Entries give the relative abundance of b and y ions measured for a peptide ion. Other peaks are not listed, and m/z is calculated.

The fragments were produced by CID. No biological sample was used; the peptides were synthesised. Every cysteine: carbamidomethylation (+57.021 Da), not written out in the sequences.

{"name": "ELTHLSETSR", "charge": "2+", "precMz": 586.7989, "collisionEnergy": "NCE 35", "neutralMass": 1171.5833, "moz": [175.119,243.134,262.151,341.182,344.182,363.199,415.212,465.736,481.241,492.241,522.278,579.273,594.325,681.357,692.357,810.399,829.416,911.447,930.464], "I": [20,30,30,20,20,190,450,670,140,140,130,1000,120,50,550,60,220,90,170], "annotation": ["y1","b2","y2","b6(2+)","b3","y3","y7(2+)","y8(2+)","b4","y4","y9(2+)","y5","b5","b6","y6","b7","y7","b8","y8"]}

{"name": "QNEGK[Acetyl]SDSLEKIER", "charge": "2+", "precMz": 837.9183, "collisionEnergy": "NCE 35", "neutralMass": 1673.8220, "moz": [304.162,372.151,417.246,429.173,538.783,545.341,565.752,599.278,623.836,652.346,674.383,686.310,716.868,750.862,773.889,787.467,801.337,874.499,888.369,989.526,1001.453,1076.558,1130.496,1246.664,1258.591,1303.685,1371.675,1432.728,1500.718], "I": [100,20,170,160,20,400,30,50,30,330,210,60,200,20,450,140,260,1000,20,210,20,680,60,80,40,170,40,90,100], "annotation": ["y2","b3","y3","b4","y9(2+)","y4","b10(2+)","b5","y10(2+)","y11(2+)","y5","b6","y12(2+)","b13(2+)","y13(2+)","y6","b7","y7","b8","y8","b9","y9","b10","y10","b11","y11","b12","y12","b13"]}

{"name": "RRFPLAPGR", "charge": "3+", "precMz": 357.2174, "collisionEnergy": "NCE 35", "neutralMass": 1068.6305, "moz": [116.574,157.108,165.100,175.119,200.619,230.643,232.140,257.161,279.169,305.687,313.210,329.193,335.711,371.230,379.221,400.230,419.756,448.267,457.272,513.314,557.331,610.367,757.436], "I": [31,323,200,292,46,138,92,15,46,92,308,1000,231,400,31,631,77,846,569,138,15,308,77], "annotation": ["y2(2+)","b2(2+)","y3(2+)","y1","y4(2+)","b3(2+)","y2","y5(2+)","b4(2+)","y6(2+)","b2","y3","b5(2+)","b6(2+)","y7(2+)","y4","b7(2+)","b8(2+)","y8(2+)","y5","b4","y6","y7"]}

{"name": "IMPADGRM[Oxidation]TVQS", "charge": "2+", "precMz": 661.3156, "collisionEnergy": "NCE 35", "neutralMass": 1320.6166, "moz": [234.108,245.132,528.249,539.253,544.765,604.774,608.794,794.383,909.409,989.454,1077.499,1088.523], "I": [20,10,20,1000,20,30,140,20,20,10,80,90], "annotation": ["y2","b2","b5","y10(2+)","b10(2+)","y11(2+)","b11(2+)","y7","y8","b9","y10","b10"]}

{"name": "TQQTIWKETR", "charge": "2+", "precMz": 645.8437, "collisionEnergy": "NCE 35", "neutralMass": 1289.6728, "moz": [230.114,276.167,358.172,405.209,443.743,459.220,467.261,508.264,531.291,533.304,572.304,595.320,719.383,758.383,832.468,886.478,933.515,1015.521,1061.574,1116.568], "I": [180,640,110,240,30,80,10,20,330,320,90,80,1000,80,400,30,630,590,710,60], "annotation": ["b2","y2","b3","y3","b7(2+)","b4","y7(2+)","b8(2+)","y8(2+)","y4","b5","y9(2+)","y5","b6","y6","b7","y7","b8","y8","b9"]}

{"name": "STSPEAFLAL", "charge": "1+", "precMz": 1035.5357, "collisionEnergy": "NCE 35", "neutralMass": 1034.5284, "moz": [463.292,502.214,534.329,573.251,720.320,760.424,833.404,847.456,904.441,948.504], "I": [27,53,80,120,227,680,626,213,1000,13], "annotation": ["y4","b5","y5","b6","b7","y7","b8","y8","b9","y9"]}